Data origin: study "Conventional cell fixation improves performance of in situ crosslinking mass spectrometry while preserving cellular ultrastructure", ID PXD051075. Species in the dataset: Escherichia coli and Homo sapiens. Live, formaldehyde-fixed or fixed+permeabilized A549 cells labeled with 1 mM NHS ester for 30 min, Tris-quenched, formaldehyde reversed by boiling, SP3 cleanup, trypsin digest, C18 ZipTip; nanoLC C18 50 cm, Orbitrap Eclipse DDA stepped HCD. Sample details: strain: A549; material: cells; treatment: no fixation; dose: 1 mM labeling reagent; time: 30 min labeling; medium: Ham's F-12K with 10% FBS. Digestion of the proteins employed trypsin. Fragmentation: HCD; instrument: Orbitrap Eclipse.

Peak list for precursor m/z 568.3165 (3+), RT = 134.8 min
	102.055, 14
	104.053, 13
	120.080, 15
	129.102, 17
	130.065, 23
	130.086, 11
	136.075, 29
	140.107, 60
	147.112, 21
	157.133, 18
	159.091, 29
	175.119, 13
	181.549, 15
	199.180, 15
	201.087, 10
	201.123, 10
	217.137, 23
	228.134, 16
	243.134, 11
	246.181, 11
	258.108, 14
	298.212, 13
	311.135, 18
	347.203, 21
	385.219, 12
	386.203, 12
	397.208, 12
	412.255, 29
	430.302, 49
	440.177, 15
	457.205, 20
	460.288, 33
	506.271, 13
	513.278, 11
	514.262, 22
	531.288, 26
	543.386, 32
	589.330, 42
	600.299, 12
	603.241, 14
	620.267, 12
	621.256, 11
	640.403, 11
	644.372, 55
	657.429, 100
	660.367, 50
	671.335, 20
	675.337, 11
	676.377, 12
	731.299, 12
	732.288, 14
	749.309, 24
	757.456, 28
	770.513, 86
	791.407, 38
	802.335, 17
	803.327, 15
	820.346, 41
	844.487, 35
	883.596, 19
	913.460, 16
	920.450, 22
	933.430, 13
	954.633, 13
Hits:
  QAQEYEALLNIK[Propionyl]VK (prob. 0.90)
Mods: propionylation on K12
Chemical formula: C77H127N19O24
Calculated monoisotopic mass: 1701.9301 Da
Matched intensity: 48%
Backbone bonds with an ion: 10 of 13
Order not fixed by the main ion series: Q1-E4
Marked peaks: imm. E at 102.055, y1-H2O at 129.102, y1-NH3 at 130.086, imm. Y at 136.075, y1 at 147.112, int(EA) at 201.087, int(LN) at 228.134, y2 at 246.181, int(QE) at 258.108, int(IK[Propionyl]) at 298.212, b3-NH3 at 311.135, int(NIK[Propionyl]) at 412.255, y3 at 430.302, b4-NH3 at 440.177, b4 at 457.205, y4 at 543.386, b5-NH3 at 603.241, b5 at 620.267, y5-NH3 at 640.403, y5 at 657.429, b6-H2O at 731.299, b6-NH3 at 732.288, b6 at 749.309, y6 at 770.513, b7-H2O at 802.335, b7-NH3 at 803.327, b7 at 820.346, y7 at 883.596, b8 at 933.430, y8 at 954.633